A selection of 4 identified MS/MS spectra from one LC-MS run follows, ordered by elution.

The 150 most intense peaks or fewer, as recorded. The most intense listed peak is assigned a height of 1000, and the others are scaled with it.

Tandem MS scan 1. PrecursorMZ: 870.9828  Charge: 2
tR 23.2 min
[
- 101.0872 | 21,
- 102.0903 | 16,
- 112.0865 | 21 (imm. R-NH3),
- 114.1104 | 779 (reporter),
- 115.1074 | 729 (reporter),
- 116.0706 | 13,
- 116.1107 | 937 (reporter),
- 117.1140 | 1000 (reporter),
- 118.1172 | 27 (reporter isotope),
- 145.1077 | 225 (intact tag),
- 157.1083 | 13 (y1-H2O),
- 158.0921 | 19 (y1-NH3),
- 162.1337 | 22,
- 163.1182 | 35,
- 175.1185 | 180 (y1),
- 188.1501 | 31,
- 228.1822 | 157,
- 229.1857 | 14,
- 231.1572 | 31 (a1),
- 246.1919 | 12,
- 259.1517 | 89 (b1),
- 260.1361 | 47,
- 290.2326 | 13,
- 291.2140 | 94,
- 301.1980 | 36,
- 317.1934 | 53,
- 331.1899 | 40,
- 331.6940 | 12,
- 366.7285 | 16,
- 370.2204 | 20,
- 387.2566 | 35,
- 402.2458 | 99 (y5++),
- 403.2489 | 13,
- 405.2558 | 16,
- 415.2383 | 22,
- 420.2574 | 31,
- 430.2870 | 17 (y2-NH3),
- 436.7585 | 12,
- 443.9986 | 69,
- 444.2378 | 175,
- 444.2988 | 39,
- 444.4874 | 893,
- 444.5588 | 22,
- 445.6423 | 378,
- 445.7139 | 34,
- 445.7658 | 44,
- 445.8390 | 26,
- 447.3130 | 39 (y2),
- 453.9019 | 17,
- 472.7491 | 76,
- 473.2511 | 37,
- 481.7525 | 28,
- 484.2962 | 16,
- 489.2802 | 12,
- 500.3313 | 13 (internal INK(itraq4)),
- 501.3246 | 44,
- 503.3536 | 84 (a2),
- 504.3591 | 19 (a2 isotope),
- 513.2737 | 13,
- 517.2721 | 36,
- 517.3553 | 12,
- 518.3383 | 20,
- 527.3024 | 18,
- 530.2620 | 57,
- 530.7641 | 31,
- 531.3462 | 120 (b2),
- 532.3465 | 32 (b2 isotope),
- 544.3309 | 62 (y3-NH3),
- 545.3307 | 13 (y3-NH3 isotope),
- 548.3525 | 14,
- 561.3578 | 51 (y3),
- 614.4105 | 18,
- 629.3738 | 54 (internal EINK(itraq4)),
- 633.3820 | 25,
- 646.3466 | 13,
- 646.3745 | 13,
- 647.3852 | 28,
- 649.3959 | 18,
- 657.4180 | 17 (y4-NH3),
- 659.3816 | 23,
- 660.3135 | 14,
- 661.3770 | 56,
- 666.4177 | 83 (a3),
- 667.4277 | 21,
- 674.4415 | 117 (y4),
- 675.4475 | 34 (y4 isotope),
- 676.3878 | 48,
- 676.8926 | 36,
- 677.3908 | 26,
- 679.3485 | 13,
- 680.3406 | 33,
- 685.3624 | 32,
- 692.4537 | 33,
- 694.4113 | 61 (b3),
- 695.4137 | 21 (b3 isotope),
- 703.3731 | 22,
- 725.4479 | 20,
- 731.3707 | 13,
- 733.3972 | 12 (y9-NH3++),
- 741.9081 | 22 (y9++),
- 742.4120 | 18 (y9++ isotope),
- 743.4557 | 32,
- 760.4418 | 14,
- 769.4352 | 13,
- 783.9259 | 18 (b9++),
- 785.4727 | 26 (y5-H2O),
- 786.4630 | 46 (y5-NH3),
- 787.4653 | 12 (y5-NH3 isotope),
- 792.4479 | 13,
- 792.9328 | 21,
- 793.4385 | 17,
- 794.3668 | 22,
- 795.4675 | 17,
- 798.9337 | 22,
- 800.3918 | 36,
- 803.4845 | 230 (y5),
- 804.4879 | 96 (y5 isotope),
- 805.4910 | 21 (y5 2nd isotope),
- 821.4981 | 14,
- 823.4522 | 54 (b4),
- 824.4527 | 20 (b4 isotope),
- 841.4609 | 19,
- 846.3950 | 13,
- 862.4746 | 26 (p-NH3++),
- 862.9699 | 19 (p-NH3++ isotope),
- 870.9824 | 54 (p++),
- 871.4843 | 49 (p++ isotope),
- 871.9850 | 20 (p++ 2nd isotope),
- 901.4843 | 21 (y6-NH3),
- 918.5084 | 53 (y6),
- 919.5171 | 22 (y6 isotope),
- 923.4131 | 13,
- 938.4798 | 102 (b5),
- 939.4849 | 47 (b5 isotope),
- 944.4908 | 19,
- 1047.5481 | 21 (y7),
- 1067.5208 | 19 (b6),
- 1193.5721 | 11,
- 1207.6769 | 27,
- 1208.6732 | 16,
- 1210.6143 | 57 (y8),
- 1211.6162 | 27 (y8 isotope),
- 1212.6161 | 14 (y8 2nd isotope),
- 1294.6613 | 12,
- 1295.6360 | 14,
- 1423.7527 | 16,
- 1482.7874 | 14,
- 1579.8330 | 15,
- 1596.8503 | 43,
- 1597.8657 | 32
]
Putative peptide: (itraq4)-NK(itraq4)YEDEINK(itraq4)R
Estimated probability: 0.99
Backbone bonds with an ion: 9 of 9

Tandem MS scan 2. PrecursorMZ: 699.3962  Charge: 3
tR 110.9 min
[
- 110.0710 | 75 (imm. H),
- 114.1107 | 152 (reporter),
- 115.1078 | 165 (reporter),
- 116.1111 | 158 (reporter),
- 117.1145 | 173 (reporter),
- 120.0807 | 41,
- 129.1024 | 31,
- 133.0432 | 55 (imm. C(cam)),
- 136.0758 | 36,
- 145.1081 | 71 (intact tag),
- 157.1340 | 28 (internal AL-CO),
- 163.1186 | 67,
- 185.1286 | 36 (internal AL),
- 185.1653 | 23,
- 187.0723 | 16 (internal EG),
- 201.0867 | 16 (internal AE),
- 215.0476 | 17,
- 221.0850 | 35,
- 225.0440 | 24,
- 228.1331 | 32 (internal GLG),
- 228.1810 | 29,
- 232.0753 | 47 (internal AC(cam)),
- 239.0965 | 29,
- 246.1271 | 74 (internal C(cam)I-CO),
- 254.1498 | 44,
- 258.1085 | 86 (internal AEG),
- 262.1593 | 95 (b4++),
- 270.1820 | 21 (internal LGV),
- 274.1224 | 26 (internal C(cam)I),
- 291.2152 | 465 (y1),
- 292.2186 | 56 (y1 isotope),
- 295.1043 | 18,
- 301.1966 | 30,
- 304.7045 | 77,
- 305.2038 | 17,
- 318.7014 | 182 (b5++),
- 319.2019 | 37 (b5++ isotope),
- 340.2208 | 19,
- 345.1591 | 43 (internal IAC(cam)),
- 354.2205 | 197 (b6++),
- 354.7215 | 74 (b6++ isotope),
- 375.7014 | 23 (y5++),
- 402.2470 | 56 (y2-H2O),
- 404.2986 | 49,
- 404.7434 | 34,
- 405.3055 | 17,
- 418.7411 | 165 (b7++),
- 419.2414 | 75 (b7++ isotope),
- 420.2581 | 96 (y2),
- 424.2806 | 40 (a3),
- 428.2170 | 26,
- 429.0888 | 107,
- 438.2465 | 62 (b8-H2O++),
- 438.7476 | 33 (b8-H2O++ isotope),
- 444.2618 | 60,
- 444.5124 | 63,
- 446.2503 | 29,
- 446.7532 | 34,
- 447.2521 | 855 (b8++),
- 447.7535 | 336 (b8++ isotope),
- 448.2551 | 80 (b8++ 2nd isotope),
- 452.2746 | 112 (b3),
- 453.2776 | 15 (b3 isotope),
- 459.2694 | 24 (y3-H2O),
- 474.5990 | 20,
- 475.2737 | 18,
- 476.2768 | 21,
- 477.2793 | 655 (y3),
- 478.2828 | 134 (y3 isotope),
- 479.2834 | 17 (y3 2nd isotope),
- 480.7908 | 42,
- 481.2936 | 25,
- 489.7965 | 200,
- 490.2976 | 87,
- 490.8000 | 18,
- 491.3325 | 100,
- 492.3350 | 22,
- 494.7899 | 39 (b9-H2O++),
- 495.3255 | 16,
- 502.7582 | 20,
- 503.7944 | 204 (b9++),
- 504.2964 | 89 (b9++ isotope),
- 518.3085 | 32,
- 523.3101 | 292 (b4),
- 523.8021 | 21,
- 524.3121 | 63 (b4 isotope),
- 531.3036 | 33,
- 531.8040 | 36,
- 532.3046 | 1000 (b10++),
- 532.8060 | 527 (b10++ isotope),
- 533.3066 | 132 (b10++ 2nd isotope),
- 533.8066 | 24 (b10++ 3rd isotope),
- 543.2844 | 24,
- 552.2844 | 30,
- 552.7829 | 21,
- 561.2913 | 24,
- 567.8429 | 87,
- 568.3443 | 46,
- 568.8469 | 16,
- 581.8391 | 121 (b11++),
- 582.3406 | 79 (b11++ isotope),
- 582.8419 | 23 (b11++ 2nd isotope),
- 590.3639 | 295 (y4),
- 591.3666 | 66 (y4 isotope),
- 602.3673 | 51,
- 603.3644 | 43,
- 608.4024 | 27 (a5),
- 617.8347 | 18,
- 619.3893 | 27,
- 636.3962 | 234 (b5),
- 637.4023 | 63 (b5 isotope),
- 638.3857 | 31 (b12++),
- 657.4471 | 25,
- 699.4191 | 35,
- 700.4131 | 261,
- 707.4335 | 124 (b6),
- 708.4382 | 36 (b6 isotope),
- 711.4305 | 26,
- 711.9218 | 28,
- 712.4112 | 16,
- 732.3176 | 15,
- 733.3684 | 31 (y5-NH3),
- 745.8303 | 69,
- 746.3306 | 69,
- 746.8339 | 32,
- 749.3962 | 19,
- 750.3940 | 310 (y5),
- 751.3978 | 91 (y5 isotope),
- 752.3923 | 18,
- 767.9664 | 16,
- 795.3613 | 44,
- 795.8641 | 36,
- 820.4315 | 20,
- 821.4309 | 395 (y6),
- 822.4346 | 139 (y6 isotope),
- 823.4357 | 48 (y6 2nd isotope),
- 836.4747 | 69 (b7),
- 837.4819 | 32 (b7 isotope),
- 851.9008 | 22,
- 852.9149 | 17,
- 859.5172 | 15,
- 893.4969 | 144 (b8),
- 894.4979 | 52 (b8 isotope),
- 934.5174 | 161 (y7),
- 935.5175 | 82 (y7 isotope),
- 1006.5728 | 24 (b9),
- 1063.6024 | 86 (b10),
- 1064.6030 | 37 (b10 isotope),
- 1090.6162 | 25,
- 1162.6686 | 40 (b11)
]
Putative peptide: (itraq4)-VAHALAEGLGVIAC(cam)IGEK(itraq4)
Estimated probability: 0.99
Backbone bonds with an ion: 15 of 17
Protein's organism: Homo sapiens

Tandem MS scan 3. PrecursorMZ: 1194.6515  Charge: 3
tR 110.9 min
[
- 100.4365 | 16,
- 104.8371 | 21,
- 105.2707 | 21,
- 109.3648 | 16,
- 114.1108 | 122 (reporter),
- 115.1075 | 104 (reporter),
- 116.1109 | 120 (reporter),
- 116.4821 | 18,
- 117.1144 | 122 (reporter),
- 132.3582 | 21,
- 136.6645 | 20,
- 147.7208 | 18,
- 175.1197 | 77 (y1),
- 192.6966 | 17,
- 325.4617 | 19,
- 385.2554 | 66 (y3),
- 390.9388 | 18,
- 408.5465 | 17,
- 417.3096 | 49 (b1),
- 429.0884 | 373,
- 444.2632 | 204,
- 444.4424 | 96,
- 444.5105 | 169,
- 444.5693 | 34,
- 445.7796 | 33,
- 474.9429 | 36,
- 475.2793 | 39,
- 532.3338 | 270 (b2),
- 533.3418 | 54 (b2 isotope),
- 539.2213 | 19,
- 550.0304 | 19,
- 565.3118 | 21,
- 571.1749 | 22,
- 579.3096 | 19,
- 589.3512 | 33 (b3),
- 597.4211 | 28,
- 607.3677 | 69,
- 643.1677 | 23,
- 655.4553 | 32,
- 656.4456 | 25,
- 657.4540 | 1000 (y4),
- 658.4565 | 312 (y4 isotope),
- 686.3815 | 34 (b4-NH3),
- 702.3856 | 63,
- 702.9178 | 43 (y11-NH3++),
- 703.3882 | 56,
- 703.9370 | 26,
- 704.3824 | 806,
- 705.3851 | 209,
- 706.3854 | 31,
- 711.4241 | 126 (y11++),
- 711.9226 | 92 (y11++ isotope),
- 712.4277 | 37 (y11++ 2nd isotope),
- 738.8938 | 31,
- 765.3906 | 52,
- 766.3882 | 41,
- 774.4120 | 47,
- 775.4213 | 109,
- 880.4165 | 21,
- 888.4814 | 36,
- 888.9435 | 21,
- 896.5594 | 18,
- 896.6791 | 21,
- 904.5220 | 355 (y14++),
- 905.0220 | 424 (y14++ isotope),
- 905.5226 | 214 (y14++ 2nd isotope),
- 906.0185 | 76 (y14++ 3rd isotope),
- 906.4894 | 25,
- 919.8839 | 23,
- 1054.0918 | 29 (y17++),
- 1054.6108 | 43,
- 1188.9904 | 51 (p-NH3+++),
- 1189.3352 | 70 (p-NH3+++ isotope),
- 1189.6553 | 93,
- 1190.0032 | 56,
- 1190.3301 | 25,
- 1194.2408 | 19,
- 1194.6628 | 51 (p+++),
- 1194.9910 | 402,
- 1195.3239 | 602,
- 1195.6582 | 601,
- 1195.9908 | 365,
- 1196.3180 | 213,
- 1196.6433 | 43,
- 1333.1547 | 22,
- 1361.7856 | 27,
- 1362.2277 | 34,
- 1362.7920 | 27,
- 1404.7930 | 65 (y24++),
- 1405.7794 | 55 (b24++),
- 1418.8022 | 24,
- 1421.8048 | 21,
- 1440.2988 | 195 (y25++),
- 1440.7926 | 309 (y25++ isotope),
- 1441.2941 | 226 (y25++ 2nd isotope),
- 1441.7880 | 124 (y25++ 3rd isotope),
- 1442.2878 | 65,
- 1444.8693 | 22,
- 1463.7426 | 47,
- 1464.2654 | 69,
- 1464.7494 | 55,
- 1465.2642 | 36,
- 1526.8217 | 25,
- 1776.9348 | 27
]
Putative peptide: (itraq4)-K(itraq4)DGNASGTTLLEALDC(cam)ILPPTRPTDK(itraq4)PLR
Estimated probability: 0.90
Backbone bonds with an ion: 12 of 28

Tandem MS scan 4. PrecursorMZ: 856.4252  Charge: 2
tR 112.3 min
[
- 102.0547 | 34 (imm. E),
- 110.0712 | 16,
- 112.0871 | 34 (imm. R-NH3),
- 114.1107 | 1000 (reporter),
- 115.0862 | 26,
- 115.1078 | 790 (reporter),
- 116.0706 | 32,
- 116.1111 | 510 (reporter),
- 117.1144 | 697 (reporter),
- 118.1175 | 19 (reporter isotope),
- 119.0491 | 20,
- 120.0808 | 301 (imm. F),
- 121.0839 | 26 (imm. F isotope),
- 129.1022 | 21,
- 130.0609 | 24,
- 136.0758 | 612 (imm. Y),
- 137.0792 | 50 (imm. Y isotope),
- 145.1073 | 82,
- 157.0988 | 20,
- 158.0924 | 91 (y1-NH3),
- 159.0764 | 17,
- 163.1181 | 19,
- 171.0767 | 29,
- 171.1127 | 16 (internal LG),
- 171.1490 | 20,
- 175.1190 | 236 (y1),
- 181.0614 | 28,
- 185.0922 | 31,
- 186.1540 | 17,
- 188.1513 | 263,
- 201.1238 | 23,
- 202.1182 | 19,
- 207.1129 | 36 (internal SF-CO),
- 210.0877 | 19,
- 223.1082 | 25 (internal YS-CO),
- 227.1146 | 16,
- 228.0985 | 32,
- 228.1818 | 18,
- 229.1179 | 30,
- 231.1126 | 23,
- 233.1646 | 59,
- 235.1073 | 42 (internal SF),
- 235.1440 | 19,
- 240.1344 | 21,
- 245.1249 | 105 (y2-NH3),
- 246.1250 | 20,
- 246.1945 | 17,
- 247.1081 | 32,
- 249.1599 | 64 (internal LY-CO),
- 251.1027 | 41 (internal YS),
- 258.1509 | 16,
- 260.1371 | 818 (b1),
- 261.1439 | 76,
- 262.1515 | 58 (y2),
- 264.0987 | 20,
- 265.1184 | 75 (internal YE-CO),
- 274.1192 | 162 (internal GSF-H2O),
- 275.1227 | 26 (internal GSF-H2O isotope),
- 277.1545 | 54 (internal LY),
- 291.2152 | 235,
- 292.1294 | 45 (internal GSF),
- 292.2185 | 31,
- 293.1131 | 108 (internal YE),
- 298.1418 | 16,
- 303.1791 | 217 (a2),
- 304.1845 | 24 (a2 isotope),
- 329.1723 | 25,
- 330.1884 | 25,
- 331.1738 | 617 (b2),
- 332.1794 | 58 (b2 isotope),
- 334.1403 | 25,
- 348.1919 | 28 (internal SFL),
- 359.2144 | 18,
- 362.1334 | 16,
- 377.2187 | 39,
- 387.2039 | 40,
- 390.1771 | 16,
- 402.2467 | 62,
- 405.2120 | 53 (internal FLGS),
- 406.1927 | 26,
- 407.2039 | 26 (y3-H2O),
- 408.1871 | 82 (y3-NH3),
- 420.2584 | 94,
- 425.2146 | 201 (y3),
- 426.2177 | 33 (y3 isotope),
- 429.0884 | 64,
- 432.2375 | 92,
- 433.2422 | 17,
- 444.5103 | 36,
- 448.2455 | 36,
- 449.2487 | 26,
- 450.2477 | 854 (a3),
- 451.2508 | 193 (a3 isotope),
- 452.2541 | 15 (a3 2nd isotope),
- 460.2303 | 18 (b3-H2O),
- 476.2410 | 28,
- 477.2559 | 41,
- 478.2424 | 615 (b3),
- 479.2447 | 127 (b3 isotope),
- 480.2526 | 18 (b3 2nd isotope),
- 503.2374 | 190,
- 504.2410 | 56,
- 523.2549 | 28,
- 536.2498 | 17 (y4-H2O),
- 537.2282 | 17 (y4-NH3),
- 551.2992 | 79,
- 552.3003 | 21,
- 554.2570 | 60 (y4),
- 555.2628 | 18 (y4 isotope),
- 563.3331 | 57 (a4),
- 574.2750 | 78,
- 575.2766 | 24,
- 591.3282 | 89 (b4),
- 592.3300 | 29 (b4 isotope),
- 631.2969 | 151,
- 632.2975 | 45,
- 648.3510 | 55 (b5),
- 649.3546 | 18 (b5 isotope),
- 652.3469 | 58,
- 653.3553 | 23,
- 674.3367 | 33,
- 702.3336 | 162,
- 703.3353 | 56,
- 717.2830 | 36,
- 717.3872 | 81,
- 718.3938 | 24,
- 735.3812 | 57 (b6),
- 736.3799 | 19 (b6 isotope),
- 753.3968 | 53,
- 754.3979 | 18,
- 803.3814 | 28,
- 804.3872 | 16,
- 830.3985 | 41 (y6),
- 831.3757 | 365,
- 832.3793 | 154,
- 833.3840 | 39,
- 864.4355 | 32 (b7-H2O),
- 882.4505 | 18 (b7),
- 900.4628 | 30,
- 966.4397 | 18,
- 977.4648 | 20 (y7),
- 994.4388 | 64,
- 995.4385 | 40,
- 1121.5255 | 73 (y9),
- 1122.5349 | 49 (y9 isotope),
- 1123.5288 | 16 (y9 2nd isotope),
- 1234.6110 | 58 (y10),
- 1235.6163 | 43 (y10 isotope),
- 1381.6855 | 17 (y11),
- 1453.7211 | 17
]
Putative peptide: (itraq4)-DAFLGSFLYEYSR
Estimated probability: 0.99
Backbone bonds with an ion: 11 of 12
Protein's organism: Bos taurus

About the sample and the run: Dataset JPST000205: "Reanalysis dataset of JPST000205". Species sampled: Homo sapiens. Quantitative proteomics comparing a metastatic clone of the colorectal cancer cell line HCT116 with its non-metastatic parent clone. Samples were iTRAQ 4-plex labelled (metastatic: 116/117. Sample conditions: strain: HCT116; material: cells; health: colorectal cancer; itraq mix: metastatic clone (116, 117) vs non-metastatic parent clone (114, 115). The protease used was trypsin. The measurements were made on LTQ Orbitrap Velos.